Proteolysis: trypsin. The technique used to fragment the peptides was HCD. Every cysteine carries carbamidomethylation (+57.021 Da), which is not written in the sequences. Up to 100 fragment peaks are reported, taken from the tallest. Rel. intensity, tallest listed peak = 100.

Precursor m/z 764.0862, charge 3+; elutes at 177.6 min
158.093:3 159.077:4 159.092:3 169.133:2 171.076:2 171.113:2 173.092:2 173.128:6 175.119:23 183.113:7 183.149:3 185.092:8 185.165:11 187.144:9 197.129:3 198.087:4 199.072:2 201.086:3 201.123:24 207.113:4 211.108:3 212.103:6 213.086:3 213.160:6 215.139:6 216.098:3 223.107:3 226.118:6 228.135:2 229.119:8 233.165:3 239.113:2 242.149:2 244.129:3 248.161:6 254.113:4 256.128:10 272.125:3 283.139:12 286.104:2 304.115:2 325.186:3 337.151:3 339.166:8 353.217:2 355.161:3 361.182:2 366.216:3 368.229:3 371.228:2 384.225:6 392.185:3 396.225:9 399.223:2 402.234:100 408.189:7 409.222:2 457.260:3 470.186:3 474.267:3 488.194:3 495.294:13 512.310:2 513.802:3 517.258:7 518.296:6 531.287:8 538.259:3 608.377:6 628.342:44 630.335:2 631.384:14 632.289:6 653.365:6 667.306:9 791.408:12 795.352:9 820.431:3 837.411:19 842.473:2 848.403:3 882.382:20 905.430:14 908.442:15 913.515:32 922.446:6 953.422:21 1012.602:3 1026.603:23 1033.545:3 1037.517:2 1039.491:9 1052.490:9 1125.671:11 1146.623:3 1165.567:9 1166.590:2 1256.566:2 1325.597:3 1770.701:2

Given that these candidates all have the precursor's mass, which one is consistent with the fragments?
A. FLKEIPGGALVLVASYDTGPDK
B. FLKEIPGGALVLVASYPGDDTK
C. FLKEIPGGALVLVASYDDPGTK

FLKEIPGGALVLVASYDDPGTK, option C. A count of matched b and y ions gives 15 for A, 15 for B and 17 for C.

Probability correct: 99%
Fragment assignments:
m/z 212.103: int. PGG
m/z 233.165: a2+
m/z 242.149: int. GAL
m/z 248.161: y2+
m/z 256.128: int. PGT
m/z 283.139: int. PGGA
m/z 325.186: int. IPGG
m/z 353.217: int. LKE-H2O
m/z 371.228: int. LKE
m/z 384.225: y4-H2O+
m/z 396.225: int. PGGAL
m/z 402.234: y4+
m/z 457.260: b9++
m/z 495.294: int. PGGALV
m/z 513.802: b10++
m/z 517.258: y5+
m/z 518.296: b4+
m/z 631.384: b5+
m/z 632.289: y6+
m/z 795.352: y7+
m/z 842.473: b8+
m/z 882.382: y8+
m/z 913.515: b9+
m/z 953.422: y9+
m/z 1026.603: b10+
m/z 1052.490: y10+
m/z 1125.671: b11+
m/z 1165.567: y11+